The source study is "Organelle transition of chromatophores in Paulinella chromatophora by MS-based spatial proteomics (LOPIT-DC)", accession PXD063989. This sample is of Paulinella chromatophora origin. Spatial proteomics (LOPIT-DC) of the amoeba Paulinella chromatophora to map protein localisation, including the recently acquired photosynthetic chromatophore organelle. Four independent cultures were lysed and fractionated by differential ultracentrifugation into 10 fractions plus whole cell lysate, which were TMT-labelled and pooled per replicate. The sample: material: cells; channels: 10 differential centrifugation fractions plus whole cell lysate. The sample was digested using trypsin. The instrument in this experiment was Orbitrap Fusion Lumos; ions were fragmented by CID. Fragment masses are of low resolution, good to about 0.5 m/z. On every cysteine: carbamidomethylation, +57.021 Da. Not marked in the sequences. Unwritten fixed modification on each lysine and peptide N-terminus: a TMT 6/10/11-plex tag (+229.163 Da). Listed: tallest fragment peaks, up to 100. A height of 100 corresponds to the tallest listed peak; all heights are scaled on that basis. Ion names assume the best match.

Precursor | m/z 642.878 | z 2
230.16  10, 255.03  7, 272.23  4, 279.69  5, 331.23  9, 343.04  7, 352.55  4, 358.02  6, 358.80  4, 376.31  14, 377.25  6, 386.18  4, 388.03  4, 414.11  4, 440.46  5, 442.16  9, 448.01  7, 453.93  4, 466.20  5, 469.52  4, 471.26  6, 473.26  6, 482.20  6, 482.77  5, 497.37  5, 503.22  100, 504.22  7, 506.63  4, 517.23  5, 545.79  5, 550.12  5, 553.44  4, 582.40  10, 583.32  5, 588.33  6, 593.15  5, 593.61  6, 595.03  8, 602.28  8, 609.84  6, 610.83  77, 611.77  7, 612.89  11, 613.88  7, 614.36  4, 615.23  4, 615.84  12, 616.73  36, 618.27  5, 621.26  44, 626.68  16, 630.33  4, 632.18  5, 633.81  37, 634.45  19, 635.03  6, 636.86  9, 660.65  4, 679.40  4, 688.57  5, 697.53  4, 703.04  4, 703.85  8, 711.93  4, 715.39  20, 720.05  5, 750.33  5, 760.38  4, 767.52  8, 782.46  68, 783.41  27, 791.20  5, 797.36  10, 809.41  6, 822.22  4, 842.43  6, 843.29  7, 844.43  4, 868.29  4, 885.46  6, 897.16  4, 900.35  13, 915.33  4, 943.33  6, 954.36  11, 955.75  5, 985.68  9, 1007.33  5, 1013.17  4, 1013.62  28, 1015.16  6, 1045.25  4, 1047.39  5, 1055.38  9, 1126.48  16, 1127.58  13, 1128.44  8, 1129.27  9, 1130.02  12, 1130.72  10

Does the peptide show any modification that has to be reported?
No, there is none to report.

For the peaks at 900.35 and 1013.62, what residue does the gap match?
Observed difference: 113.27. Matching residue: leucine or isoleucine (L/I). Residue mass: 113.08.

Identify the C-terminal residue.
R, arginine.

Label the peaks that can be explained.
272.23 = y2 +PR, 442.16 = y4 +GL, 782.46 = y7 +IVQ, 954.36 = y9 +GD, 331.23 = b1 +T, 503.22 = b3 +GD, 715.39 = b5 +IV, 900.35 = b7 +QG, 1013.62 = b8 +L, 588.33 = a4, 633.81 = parent-H2O^2+, 504.22 = b3 isotope, 783.41 = y7 isotope

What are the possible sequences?
TGDIVQGLPR (prob. 99%)

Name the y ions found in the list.
y2, y4, y7 and y9.

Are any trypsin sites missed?
No, none.